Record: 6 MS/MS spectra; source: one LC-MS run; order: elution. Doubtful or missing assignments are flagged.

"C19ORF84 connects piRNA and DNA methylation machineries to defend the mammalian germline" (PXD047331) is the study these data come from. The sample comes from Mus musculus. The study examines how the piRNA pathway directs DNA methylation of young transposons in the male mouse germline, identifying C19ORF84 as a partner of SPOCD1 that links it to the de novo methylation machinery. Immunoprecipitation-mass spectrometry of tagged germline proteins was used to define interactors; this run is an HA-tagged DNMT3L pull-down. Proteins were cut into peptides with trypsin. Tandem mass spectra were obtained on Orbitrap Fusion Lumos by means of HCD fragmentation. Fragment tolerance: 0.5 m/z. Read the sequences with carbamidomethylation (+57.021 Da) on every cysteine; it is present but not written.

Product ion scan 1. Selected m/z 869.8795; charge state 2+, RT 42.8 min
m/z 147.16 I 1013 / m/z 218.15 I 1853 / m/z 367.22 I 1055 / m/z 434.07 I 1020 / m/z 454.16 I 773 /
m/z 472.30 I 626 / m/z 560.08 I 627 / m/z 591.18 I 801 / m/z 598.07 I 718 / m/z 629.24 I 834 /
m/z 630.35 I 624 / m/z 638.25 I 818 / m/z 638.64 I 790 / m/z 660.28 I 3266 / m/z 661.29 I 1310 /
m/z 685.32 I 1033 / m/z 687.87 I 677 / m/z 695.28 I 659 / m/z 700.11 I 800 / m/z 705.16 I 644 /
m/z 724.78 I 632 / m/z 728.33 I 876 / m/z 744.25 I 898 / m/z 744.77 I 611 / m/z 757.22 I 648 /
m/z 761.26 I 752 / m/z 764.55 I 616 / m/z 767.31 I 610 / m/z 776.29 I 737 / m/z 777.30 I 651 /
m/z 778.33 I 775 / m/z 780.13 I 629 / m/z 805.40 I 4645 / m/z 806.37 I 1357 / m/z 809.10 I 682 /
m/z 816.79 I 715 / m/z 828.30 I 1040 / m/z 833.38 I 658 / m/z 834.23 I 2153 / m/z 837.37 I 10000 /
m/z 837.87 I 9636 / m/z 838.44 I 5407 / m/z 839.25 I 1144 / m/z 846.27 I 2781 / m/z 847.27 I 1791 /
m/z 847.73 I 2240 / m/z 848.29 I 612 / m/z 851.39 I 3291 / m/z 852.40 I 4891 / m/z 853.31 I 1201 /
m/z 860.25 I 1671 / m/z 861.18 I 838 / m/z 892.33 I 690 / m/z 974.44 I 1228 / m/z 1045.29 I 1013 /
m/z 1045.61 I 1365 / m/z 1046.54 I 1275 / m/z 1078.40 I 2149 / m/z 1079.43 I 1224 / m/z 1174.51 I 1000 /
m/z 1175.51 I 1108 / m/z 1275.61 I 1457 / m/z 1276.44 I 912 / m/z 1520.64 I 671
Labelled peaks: 147.16 (y1); 218.15 (y2); 434.07 (y4); 629.24 (y12-18^2); 638.25 (y12^2); 660.28 (y6); 661.29 (y6+i); 767.31 (y14-18^2); 776.29 (y14^2); 828.30 (y8-18); 846.27 (y8); 847.27 (y8+i); 860.25 (prec-18^2); 892.33 (b8); 974.44 (y9); 1045.61 (y10); 1078.40 (b10); 1079.43 (b10+i); 1174.51 (y11); 1175.51 (b11); 1275.61 (y12); 1276.44 (y12+i); 1520.64 (b14)
Proposed peptide: GEM(+15.99)ETEAKGEPESEAK selected as M+1
Est. probability: 99%
Also possible: nothing close
Theoretical neutral mass: 1736.7411 Da | Share of listed intensity explained: 31% | Bond coverage: 11 of 15 | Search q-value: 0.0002 | From protein: Germ cell nuclear acidic protein (Gcna, A0A1D9BZF0) | Precursor neutral mass: 1737.744 Da (M+1 peak)

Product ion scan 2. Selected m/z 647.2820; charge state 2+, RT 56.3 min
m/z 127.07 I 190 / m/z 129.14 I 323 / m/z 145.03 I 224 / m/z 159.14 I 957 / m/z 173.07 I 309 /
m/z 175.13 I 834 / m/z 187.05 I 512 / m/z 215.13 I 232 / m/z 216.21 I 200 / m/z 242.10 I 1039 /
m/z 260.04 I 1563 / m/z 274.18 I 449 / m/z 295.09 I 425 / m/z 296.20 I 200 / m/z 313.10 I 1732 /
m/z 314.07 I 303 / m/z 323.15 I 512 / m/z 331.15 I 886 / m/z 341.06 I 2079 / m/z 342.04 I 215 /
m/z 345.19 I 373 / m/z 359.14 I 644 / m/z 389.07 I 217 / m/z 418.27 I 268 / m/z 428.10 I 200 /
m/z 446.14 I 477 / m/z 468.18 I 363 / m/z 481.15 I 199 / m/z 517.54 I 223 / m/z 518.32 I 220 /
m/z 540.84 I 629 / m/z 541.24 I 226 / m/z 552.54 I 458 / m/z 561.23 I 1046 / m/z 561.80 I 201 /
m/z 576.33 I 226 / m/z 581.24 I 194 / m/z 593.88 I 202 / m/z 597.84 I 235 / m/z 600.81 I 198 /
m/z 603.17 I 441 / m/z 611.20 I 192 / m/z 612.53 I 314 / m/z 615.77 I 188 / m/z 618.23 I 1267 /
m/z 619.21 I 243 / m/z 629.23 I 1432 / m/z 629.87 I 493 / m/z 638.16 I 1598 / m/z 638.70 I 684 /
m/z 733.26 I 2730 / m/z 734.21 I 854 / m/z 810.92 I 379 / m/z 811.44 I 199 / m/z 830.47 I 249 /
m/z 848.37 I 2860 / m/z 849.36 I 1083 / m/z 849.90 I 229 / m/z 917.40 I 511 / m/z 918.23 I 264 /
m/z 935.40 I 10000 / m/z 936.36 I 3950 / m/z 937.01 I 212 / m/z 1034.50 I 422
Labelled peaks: 145.03 (a2); 173.07 (b2); 175.13 (y1); 242.10 (b3-18); 260.04 (b3); 274.18 (y2); 331.15 (a4); 341.06 (b4-18); 345.19 (y3); 359.14 (b4); 428.10 (b5-18); 446.14 (b5); 468.18 (y9^2); 561.23 (y5 or b6); 618.23 (y6); 619.21 (y6+i); 638.16 (prec-18^2); 733.26 (b8 or y7); 848.37 (y8); 849.36 (y8+i); 917.40 (y9-18); 918.23 (y9-18+i); 935.40 (y9); 936.36 (y9+i); 1034.50 (y10)
Proposed peptide: GDSVSDN(+0.98)GSEAVR
Est. probability: 98%
Also possible: nothing close
Theoretical neutral mass: 1292.5481 Da | Share of listed intensity explained: 70% | Bond coverage: 8 of 12 | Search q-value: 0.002 | From protein: Programmed cell death protein 4 (Pdcd4, Q61823) | Precursor neutral mass: 1292.549 Da

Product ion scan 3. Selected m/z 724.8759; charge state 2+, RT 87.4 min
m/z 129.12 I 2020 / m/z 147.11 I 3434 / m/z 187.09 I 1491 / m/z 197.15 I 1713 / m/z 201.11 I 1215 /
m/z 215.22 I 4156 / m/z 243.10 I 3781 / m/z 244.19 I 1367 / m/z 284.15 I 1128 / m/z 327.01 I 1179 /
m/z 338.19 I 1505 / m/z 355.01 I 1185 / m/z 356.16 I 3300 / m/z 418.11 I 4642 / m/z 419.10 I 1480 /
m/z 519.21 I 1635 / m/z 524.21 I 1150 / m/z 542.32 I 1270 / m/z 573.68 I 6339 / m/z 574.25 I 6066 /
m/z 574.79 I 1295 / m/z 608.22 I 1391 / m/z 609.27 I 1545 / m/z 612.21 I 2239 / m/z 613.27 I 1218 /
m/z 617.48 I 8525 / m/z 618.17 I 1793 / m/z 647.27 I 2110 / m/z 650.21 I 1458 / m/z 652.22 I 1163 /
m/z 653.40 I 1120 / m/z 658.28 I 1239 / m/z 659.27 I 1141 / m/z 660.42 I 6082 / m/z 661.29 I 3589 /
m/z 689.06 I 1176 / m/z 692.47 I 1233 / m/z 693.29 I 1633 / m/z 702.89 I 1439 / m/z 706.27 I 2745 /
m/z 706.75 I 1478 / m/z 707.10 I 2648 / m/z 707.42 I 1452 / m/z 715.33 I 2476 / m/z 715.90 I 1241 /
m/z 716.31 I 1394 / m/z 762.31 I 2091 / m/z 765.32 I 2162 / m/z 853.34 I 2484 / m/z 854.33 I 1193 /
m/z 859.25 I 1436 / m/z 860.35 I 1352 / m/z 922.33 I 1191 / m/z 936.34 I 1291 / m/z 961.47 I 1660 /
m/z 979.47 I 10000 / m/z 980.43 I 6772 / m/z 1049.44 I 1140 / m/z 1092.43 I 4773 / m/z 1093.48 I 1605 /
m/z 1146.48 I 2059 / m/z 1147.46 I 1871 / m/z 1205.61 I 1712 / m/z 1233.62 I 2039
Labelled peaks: 129.12 (y1-18); 147.11 (y1); 215.22 (a2); 243.10 (b2); 338.19 (b3-18); 356.16 (b3); 418.11 (y4); 419.10 (y4+i); 519.21 (y5); 658.28 (a6); 661.29 (y7); 715.33 (prec-18^2); 762.31 (y8); 922.33 (y9); 979.47 (y10); 980.43 (y10+i); 1092.43 (y11); 1093.48 (y11+i); 1205.61 (y12)
Proposed peptide: EILLGCTAATPSSK selected as M+1
Est. probability: 99%
Also possible: nothing close
Theoretical neutral mass: 1446.7388 Da | Share of listed intensity explained: 40% | Bond coverage: 9 of 13 | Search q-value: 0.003 | From protein: Lysine-specific demethylase 3A (Kdm3a, Q6PCM1) | Precursor neutral mass: 1447.737 Da (M+1 peak)

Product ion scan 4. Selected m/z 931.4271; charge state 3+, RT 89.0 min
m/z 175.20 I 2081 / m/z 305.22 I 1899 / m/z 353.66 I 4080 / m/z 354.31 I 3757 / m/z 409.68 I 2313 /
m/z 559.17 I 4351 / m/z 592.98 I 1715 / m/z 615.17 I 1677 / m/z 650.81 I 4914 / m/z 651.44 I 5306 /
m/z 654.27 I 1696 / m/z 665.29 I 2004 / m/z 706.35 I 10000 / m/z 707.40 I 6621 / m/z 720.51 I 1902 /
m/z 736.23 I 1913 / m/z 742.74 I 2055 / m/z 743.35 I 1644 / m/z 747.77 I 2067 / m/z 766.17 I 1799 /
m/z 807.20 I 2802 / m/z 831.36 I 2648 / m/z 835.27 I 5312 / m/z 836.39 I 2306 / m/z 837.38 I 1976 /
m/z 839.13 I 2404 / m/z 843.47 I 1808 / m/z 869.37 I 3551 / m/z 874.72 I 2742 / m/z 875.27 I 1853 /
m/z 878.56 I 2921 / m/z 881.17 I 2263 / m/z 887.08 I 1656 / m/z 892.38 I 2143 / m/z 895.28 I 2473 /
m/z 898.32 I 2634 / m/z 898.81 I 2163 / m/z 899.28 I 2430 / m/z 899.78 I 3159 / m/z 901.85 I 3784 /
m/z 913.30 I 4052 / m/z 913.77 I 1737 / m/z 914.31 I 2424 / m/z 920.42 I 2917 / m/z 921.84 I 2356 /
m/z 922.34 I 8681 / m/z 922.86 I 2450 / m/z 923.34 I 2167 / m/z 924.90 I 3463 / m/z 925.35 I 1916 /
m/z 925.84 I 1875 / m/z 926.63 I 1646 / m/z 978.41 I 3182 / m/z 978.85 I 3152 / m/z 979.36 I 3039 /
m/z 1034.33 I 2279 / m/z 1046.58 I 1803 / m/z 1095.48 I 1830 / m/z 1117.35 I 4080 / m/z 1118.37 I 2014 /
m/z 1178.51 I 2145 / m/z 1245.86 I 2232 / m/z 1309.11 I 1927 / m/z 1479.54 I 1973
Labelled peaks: 175.20 (y1); 353.66 (y6^2); 654.27 (y11^2); 706.35 (y6); 736.23 (a7); 742.74 (b14^2); 807.20 (b15^2 or a8); 835.27 (y7 or b8); 922.34 (b17^2); 924.90 (prec-18^3); 978.41 (y17^2 or b18^2); 1046.58 (y9-17); 1095.48 (b10); 1178.51 (y10); 1245.86 (y22^2); 1479.54 (y13)
Proposed peptide: VSNPDNHAPYSEGDEDDLEPHAIIR selected as M+2
Est. probability: 70%
Also possible: VSNPDN(+0.98)HAPYSEGDEDDLEPHAIIR selected as M+1 (10%); VSN(+0.98)PDNHAPYSEGDEDDLEPHAIIR selected as M+1 (10%)
A deamidated peptide is hard to tell from a heavier isotope of the unmodified one.
From protein: Mitogen-activated protein kinase kinase kinase kinase 5 (Map4k5, Q8BPM2) | Precursor neutral mass: 2791.259 Da (M+2 peak)

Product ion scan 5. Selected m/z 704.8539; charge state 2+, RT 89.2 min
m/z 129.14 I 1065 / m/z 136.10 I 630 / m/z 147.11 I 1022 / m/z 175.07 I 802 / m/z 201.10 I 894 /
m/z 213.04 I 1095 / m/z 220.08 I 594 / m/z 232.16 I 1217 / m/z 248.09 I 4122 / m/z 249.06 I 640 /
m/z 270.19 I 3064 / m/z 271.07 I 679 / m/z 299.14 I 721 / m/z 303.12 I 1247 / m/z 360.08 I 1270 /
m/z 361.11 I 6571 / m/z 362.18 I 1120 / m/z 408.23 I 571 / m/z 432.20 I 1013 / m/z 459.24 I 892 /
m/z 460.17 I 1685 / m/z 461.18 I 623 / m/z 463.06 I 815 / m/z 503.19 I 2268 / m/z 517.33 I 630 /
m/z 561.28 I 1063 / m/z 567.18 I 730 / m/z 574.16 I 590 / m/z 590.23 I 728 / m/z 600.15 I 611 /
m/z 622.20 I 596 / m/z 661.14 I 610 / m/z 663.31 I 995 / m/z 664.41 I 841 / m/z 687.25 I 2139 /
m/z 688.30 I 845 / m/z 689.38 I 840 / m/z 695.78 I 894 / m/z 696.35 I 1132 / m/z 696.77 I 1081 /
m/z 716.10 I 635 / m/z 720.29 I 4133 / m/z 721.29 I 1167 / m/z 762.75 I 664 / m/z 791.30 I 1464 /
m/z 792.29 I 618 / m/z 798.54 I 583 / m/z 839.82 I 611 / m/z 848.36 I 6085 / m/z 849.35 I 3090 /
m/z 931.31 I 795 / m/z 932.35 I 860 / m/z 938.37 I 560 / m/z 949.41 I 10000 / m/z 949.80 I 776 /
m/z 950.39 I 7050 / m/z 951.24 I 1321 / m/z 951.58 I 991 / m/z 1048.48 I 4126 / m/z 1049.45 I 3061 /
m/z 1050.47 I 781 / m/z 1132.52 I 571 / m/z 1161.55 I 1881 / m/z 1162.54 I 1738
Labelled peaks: 175.07 (y1); 220.08 (a2); 248.09 (b2); 303.12 (y2); 360.08 (y3); 361.11 (b3); 362.18 (b3+i); 432.20 (a4); 459.24 (y4); 460.17 (b4); 461.18 (b4+i); 561.28 (b5); 590.23 (a6); 600.15 (b6-18); 663.31 (y6); 695.78 (prec-18^2); 696.77 (prec-17^2); 720.29 (y7); 721.29 (y7+i); 791.30 (y8); 792.29 (y8+i); 848.36 (y9); 849.35 (y9+i); 932.35 (b10-18 or y10-17); 949.41 (y10); 1048.48 (y11); 1161.55 (y12); 1162.54 (y12+i)
Proposed peptide: SCLVTGAGGFVGQR
Est. probability: 99%
Also possible: nothing close
Theoretical neutral mass: 1407.6929 Da | Share of listed intensity explained: 59% | Bond coverage: 11 of 13 | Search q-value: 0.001 | From protein: 3 beta-hydroxysteroid dehydrogenase/Delta 5-->4-isomerase type 1 (Hsd3b1, P24815) | Precursor neutral mass: 1407.693 Da

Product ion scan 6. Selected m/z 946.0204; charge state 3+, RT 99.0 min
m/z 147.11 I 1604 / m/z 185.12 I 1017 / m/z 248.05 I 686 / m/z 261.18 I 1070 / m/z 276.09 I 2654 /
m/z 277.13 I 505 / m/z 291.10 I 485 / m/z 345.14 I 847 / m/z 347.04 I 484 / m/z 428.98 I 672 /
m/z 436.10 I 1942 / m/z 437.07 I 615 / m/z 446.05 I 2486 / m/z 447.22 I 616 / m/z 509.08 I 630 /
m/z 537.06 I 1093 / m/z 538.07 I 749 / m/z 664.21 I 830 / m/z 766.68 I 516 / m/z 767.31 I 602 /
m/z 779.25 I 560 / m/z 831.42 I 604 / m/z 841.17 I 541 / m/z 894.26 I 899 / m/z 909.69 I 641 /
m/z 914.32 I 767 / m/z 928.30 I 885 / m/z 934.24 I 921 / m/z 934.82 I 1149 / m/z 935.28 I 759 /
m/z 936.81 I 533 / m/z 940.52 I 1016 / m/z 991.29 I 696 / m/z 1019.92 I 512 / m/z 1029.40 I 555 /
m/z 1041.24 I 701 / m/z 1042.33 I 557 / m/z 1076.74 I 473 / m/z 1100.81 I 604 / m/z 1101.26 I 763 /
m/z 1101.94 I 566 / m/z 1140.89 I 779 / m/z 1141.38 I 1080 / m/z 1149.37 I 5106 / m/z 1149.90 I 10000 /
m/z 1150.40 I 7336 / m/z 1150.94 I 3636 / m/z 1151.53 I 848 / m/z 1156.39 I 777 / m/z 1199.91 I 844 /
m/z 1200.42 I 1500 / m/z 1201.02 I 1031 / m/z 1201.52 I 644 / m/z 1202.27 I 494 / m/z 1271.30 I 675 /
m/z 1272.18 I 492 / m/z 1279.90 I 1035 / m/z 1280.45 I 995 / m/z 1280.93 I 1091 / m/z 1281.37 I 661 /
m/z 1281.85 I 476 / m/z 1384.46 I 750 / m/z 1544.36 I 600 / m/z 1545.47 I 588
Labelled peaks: 147.11 (y1); 248.05 (a2); 261.18 (y2); 276.09 (b2); 436.10 (b3); 437.07 (b3+i); 537.06 (b4); 664.21 (y5); 779.25 (y6); 841.17 (y13^2); 894.26 (y7); 934.82 (y15^2); 1100.81 (y18^2); 1149.90 (y19^2); 1156.39 (y9); 1200.42 (y20^2); 1279.90 (y21^2); 1384.46 (y11)
Proposed peptide: CDCTPGYIGEHCDIDFDDCQDNK selected as M+2
Est. probability: 99%
Also possible: nothing close
Theoretical neutral mass: 2833.0360 Da | Share of listed intensity explained: 37% | Bond coverage: 13 of 22 | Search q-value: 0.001 | From protein: Slit homolog 2 protein (Slit2, Q9R1B9) | Precursor neutral mass: 2835.039 Da (M+2 peak)